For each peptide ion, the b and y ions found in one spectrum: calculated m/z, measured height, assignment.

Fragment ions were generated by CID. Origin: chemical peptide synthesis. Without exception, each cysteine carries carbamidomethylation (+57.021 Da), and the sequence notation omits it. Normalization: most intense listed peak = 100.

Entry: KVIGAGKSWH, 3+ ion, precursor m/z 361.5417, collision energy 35
{156.077, 14} (y1),
{307.656, 5} (y5++),
{343.174, 14} (y6++),
{371.685, 18} (y7++),
{428.227, 55} (y8++),
{429.188, 27} (y3),
{477.761, 100} (y9++),
{742.363, 9} (y7)

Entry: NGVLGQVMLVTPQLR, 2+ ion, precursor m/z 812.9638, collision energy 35
{271.140, 5} (b3),
{288.203, 10} (y2),
{384.224, 2} (b4),
{513.314, 59} (y4),
{569.304, 3} (b6),
{614.362, 100} (y5),
{668.373, 13} (b7),
{677.897, 10} (y12++),
{713.430, 28} (y6),
{727.432, 2} (y13++),
{799.413, 4} (b8),
{826.515, 20} (y7),
{912.497, 15} (b9),
{957.555, 33} (y8),
{1011.566, 55} (b10),
{1056.623, 15} (y9),
{1112.613, 38} (b11),
{1184.682, 4} (y10),
{1241.703, 15} (y11),
{1337.725, 15} (b13),
{1354.787, 9} (y12),
{1450.809, 3} (b14)

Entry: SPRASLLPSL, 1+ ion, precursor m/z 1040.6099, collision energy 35
{316.187, 3} (y3),
{341.193, 5} (b3),
{412.230, 3} (b4),
{429.271, 4} (y4),
{499.262, 4} (b5),
{542.355, 3} (y5),
{612.346, 14} (b6),
{725.430, 37} (b7),
{822.483, 3} (b8),
{856.525, 100} (y8),
{909.515, 29} (b9),
{953.578, 8} (y9)